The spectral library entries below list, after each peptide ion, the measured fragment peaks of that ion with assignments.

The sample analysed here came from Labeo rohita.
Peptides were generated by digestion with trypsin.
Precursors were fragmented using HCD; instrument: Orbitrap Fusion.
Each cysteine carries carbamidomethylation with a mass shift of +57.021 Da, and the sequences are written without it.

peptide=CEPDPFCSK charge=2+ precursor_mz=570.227
110.070 6
120.080 8 imm(F)
127.085 7
129.101 15 y1-H2O
130.085 6 y1-NH3
131.080 16
133.042 16 a1
136.074 18
147.112 9 y1
155.080 9
158.091 12
159.091 8
161.037 7
171.075 16
173.467 17
175.118 11
185.090 9 PD-CO internal
185.163 13
187.143 15
193.096 15
199.052 19
199.070 21
199.143 8
213.085 15 PD internal
215.137 9
227.047 7
244.073 6
244.129 8
244.164 54
258.142 6
262.084 77 a2
272.068 5 b2-H2O
272.160 6
275.169 8
290.078 38 b2
394.173 21 y3
405.156 9 PFC internal
425.689 15 y7²⁺
426.243 22
480.169 5
592.271 7
593.252 9
617.241 6
620.282 8 y5-H2O
632.329 5
638.292 100 y5
665.356 9
680.338 6
682.346 7
707.329 7
750.350 9
753.315 10 y6
780.373 7
801.443 5
844.381 6
850.370 81 y7
852.385 9
867.411 48
870.367 6
916.454 7
917.455 9
923.445 8
980.490 7
1032.502 9
How sure: 99%

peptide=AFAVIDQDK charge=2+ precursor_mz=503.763
101.070 4 imm(Q)
102.054 3
110.070 4
120.080 73 imm(F)
129.101 13 y1-H2O
130.085 6 y1-NH3
136.075 9
143.117 13 AV-CO internal
147.112 10 y1
149.044 4
155.080 3
159.091 3
171.112 7 AV internal
173.091 5
173.476 11
175.118 8
183.075 4
185.163 5 VI-CO internal
191.117 100 a2
200.138 4
201.122 4 ID-CO internal
204.133 5
213.158 3 VI internal
219.111 59 b2
229.117 3 ID internal
244.091 6 DQ internal
258.143 3
262.138 9 y2
263.137 5
281.049 6
290.148 30 b3
297.118 14
299.060 10
315.129 5
351.201 6
357.174 3 IDQ internal
359.118 6 DQD internal
361.220 3
372.185 8 y3-H2O
373.170 12 y3-NH3
383.212 4
390.197 13 y3
399.219 3 AVID internal
410.199 3
415.034 4
438.231 6
472.201 6 IDQD internal
482.277 3
490.258 4
509.268 10
513.250 4
535.295 5
580.306 15
612.316 4
618.306 52 y5
620.384 3
648.377 7
693.383 4
717.373 36 y6
746.398 4
750.371 3
788.410 73 y7
807.431 4
812.432 4
How sure: 99%

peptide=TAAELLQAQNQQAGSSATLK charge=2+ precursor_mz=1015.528
130.086 10 y1-NH3
145.096 11 a2
147.111 19 y1
173.091 27 b2
173.477 90
201.086 26 AE internal
242.147 12 LQ internal
244.128 33 b3
260.196 14 y2
272.122 14 AAE internal
313.184 8 LQA internal
314.169 33 AEL internal
345.173 8 a4
355.159 25 b4-H2O
357.209 8
361.243 22 y3
373.170 73 b4
385.206 12 AAEL internal
397.204 15
432.280 23 y4
441.229 14
458.259 27 a5
468.242 38 b5-H2O
486.253 85 b5
510.291 8
519.311 20 y5
554.320 9
555.315 11
571.344 15 a6
581.327 26 b6-H2O
599.337 44 b6
606.341 12 y6
663.361 60 y7
685.351 9
709.384 12 b7-H2O
727.391 19 b7
728.409 10
734.399 50 y8
780.418 16 b8-H2O
798.431 8 b8
799.432 11
845.430 11 y9-NH3
862.455 38 y9
931.445 9
963.423 15
973.583 31
990.510 21 y10
998.497 11
1007.490 11
1009.446 9
1087.531 10 y11-NH3
1104.554 43 y11
1106.546 11
1215.591 34 y12-NH3
1232.612 51 y12
1286.628 16 y13-NH3
1303.646 100 y13
1414.681 41 y14-NH3
1429.709 12
1431.706 55 y14
1432.707 63 y14 isotope
1510.738 8
1544.778 39 y15
1545.783 44 y15 isotope
How sure: 99%

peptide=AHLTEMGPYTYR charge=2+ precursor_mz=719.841
101.070 9
104.052 11 imm(M)
110.070 18 imm(H)
118.896 6
120.080 13
127.085 10 GP-CO internal
129.064 6
129.101 33
130.086 7
136.074 25 imm(Y)
147.111 17
151.718 7
155.080 10 GP internal
159.075 9
166.060 13
173.090 8
173.475 88
175.117 19 y1
181.107 13 a2
186.125 9
192.076 20
197.128 12
204.134 8
209.102 100 b2
226.116 13
240.098 15
240.132 25
288.202 36
312.114 9
322.185 49 b3
331.141 9
350.132 22
461.181 16
474.225 14
557.286 11
589.281 35
606.321 10
607.287 11
666.313 11
667.842 16
670.318 12
677.363 20
684.327 15
702.345 30
711.333 19
752.359 29
754.330 11
756.363 18 y6
805.453 12
887.394 17 y7
937.429 15
1016.449 26 y8
1117.491 78 y9
1230.573 48 y10
How sure: 99%